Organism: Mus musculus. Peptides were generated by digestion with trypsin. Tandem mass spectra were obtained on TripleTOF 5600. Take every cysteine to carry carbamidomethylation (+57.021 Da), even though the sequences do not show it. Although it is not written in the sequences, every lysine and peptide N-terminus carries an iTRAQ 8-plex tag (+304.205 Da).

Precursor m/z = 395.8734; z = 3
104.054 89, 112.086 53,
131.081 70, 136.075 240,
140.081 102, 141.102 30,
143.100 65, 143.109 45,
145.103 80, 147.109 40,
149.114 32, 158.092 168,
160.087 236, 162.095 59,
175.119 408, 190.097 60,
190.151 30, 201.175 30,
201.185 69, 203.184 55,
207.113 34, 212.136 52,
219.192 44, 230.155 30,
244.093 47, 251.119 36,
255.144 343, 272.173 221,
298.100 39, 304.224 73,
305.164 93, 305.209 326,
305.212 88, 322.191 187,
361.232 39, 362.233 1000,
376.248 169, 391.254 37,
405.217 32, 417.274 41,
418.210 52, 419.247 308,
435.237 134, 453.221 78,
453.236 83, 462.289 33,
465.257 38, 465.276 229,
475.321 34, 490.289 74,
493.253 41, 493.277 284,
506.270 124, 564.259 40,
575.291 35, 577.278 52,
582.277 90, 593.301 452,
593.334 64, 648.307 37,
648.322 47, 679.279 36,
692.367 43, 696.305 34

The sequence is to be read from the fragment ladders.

The precursor's neutral mass is 1184.598 Da, given m/z 395.8734 and charge 3+.

y series, read from the C-terminus, beginning at water plus a proton (19.018):
y1 175.119: +156.101 = R
y2 322.191: +147.072 = F
y3 453.221: +131.030 = M
y4 582.277: +129.056 = E
y5 696.305: +114.028 = N
Taking the last y ion from MH+ leaves 489.30 = possibly A + N, or G + Q, after taking off the terminal +304.21

b-ion ladder, read starting at the N-terminus, from a single proton (1.007):
b1 419.247: +418.240 = N with the terminal +304.21
b2 490.289: +71.042 = A

Matched peptide: NANEMFR. Calculated mass: 1184.591 Da.

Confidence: 0.90
Marked peaks: 175.119 (y1 +R), 322.191 (y2 +F), 453.221 (y3 +M), 582.277 (y4 +E), 696.305 (y5 +N), 419.247 (b1 +N), 490.289 (b2 +A), 158.092 (y1-NH3), 305.164 (y2-NH3), 564.259 (y4-H2O), 679.279 (y5-NH3), 391.254 (a1), 462.289 (a2), 593.301 (precursor++), 104.054 (M immonium), 112.086 (R-NH3 immonium), 305.212 (intact tag)